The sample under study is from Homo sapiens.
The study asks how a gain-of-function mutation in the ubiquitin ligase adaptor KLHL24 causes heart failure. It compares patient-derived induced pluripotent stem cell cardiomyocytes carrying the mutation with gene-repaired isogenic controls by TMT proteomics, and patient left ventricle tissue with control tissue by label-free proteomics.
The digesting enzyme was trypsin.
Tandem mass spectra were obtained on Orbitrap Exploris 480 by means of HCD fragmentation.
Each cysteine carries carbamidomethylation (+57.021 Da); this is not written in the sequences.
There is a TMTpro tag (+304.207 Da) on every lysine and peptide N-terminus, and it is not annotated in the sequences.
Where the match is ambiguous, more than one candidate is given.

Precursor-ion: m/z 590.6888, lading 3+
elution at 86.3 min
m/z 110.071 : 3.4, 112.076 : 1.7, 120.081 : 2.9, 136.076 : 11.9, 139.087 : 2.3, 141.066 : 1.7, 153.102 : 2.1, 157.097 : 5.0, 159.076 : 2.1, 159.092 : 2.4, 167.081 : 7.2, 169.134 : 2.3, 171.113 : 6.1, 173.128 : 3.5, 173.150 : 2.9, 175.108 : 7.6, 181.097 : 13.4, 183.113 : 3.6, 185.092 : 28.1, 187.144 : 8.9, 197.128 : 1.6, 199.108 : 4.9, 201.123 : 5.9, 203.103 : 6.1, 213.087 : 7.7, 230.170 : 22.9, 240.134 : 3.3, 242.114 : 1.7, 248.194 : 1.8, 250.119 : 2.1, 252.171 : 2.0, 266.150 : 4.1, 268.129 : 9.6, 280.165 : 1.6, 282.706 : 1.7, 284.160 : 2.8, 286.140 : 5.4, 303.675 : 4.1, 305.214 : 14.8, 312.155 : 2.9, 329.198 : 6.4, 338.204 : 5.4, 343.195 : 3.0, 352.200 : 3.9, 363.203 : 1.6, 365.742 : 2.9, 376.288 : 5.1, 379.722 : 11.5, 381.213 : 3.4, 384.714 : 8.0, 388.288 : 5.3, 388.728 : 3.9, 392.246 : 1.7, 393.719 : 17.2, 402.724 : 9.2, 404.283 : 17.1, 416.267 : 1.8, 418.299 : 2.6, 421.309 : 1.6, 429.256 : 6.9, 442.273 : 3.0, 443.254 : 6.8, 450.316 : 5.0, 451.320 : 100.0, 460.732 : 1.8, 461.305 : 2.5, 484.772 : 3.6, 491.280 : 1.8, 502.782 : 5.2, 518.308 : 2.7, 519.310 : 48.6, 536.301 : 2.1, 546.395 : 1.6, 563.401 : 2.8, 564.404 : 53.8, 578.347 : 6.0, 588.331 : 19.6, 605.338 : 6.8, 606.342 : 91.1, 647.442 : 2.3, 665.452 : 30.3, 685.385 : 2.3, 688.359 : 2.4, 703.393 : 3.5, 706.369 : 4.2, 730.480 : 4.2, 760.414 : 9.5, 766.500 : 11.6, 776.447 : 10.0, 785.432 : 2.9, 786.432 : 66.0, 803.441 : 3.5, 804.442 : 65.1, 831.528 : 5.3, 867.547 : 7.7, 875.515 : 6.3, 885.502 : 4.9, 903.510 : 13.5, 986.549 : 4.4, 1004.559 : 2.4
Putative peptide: VDSPTVTTTLK
Estimated confidence: 99%
PTMs: only the fixed ones
Formula: C66[13C]14H138N14[15N]4O25
Calculated monoisotopic mass: 1769.0432 Da
Bonds covered: 10 of 10
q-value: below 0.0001
Source protein: Kinesin light chain 1 (KLC1, Q07866)
Protein's organism: Homo sapiens
Order not fixed by the main ion series: none
Identified fragments: {"451.320": "y_1", "564.404": "y_2", "282.706": "y_2++", "665.452": "y_3", "766.500": "y_4", "867.547": "y_5", "404.283": "b_1", "519.310": "b_2", "606.342": "b_3", "703.393": "b_4", "804.442": "b_5", "903.510": "b_6", "1004.559": "b_7", "546.395": "y_2-H2O", "647.442": "y_3-H2O", "588.331": "b_3-H2O", "685.385": "b_4-H2O", "786.432": "b_5-H2O", "885.502": "b_6-H2O", "986.549": "b_7-H2O", "376.288": "a_1", "578.347": "a_3", "776.447": "a_5", "875.515": "a_6", "157.097": "SP-CO internal", "167.081": "SP-H2O internal", "171.113": "PT-CO internal", "173.128": "TV-CO internal", "175.108": "TT-CO internal", "181.097": "PT-H2O internal", "183.113": "TV-H2O internal", "185.092": "SP internal", "199.108": "PT internal", "201.123": "TV internal", "203.103": "TT internal", "268.129": "SPT-H2O internal", "286.140": "SPT internal", "305.214": "cleaved tag"}